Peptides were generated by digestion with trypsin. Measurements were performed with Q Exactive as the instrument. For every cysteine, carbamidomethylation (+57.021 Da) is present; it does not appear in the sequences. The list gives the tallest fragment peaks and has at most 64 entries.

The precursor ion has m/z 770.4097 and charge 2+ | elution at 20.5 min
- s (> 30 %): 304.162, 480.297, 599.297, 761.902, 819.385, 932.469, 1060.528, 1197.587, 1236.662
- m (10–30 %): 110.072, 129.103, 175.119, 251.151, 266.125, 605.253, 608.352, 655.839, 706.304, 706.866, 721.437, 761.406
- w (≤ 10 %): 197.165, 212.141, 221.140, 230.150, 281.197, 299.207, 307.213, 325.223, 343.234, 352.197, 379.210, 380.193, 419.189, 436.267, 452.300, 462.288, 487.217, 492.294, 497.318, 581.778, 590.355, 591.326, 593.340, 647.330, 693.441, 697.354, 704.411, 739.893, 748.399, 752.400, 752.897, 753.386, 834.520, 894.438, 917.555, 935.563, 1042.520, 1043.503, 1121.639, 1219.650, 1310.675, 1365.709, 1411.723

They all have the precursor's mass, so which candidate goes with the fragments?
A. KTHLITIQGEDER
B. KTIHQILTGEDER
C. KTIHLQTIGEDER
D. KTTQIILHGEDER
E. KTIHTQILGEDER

Answer: B, KTIHQILTGEDER.

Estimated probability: 99%
Interpreted peaks: y1 +R (175.119), y2 +E (304.162), y3 +D (419.189), y5 +GE (605.253), y6 +T (706.304), y7 +L (819.385), y8 +I (932.469), y9 +Q (1060.528), y10 +H (1197.587), y10(2+) (599.297), y11 +I (1310.675), y11(2+) (655.839), y12 +T (1411.723), b2 +KT (230.150), b3 +I (343.234), b4 +H (480.297), b5 +Q (608.352), b6 +I (721.437), b7 +L (834.520), b8 +T (935.563), b10 +GE (1121.639), b11 +D (1236.662), b12 +E (1365.709), y9-18 (1042.520), y9-17 (1043.503), y11-17(2+) (647.330), y12-18(2+) (697.354), b2-18 (212.141), b3-18 (325.223), b4-18 (462.288), b5-17 (591.326), b6-17 (704.411), b8-18 (917.555), a4 (452.300), a6 (693.441), precursor-18(2+) (761.406), precursor-17(2+) (761.902), int. IH (251.151), int. HQ (266.125), int. TIH (352.197), int. IHQ (379.210), int. IHQI (492.294), imm. H (110.072)